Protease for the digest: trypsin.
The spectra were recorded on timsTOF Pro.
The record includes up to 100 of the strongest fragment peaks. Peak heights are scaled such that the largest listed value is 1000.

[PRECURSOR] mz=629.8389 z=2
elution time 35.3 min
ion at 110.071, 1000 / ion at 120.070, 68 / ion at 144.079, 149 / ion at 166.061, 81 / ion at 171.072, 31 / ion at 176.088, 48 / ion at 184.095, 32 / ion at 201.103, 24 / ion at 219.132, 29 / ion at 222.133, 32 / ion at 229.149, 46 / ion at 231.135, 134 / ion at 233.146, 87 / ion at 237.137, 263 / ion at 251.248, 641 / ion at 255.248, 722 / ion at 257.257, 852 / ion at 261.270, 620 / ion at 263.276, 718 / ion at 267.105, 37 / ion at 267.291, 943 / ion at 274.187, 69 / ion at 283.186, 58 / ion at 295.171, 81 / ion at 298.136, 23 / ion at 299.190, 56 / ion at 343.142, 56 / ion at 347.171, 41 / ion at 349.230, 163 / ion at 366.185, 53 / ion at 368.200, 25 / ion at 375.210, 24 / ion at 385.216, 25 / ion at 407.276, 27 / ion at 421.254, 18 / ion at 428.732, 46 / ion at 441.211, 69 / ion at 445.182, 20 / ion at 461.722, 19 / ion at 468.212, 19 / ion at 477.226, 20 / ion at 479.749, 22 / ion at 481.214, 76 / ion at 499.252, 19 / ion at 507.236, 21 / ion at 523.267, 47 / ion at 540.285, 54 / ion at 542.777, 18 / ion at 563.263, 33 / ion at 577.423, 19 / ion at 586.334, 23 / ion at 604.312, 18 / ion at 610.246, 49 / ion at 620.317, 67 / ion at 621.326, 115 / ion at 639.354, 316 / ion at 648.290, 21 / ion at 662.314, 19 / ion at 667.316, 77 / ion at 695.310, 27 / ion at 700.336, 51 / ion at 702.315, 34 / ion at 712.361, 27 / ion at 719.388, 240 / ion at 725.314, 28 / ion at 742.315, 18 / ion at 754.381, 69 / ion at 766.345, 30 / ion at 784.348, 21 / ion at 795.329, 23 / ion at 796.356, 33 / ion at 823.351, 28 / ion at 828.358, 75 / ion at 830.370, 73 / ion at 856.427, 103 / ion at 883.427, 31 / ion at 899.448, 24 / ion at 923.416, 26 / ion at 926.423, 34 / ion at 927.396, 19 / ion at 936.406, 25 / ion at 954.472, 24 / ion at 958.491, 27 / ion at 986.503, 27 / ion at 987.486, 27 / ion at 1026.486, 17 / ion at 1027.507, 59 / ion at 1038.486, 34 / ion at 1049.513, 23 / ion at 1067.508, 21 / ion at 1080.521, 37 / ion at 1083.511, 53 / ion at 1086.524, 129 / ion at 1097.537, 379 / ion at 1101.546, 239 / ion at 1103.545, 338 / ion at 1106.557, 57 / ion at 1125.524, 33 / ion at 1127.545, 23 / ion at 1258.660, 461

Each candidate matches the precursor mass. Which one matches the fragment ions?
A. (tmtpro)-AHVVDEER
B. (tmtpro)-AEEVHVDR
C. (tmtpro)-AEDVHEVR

(C)
Match counts for b and y ions: 2 for A, 3 for B and 9 for C.

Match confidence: high
Explained peaks: 110.071 immonium H, 274.187 y2, 385.216 y3-18, 428.732 b5^2, 523.267 y4-17, 540.285 y4, 542.777 b7^2, 620.317 b3, 621.326 parent-17^2, 639.354 y5, 719.388 b4, 754.381 y6, 883.427 y7, 1258.660 parent